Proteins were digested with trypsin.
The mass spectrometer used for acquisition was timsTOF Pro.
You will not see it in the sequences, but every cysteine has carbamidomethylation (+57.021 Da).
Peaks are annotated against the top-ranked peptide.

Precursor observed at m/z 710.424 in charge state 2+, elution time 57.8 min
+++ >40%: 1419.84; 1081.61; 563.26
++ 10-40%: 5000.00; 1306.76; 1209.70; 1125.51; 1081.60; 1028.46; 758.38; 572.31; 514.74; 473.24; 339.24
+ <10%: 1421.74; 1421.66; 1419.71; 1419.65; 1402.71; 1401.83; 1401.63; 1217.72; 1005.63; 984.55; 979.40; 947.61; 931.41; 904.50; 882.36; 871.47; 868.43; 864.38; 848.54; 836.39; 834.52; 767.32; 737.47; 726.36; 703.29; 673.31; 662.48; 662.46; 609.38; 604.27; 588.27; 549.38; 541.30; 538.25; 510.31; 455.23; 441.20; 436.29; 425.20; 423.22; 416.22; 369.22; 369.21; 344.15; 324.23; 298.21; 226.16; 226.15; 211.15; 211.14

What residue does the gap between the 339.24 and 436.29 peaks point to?
With a residue mass of 97.05, proline (P) matches the gap of 97.05.

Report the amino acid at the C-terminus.
K (lysine).

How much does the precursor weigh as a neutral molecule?
Evaluating 2 × (m/z − 1.00728) gives 1418.833 Da.

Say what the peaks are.
416.22: y4; 473.24: y5 +G; 572.31: y6 +V; 758.38: y7 +W; 871.47: y8 +L; 984.55: y9 +L; 1081.61: y10 +P; 541.30: y10 2+; 1209.70: y11 +K; 1306.76: y12 +P; 211.14: b2 +LP; 339.24: b3 +K; 436.29: b4 +P; 549.38: b5 +L; 662.46: b6 +L; 848.54: b7 +W; 947.61: b8 +V; 455.23: y5-H2O; 1419.84: precursor; 324.23: internal PLL; 609.38: internal PLLWV

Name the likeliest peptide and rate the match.
1. LPKPLLWVGPDGK, very strong, 99%

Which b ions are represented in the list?
b2, b3, b4, b5, b6, b7 and b8.

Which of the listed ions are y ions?
y4, y5, y6, y7, y8, y9, y10, y11 and y12.

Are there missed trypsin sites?
No.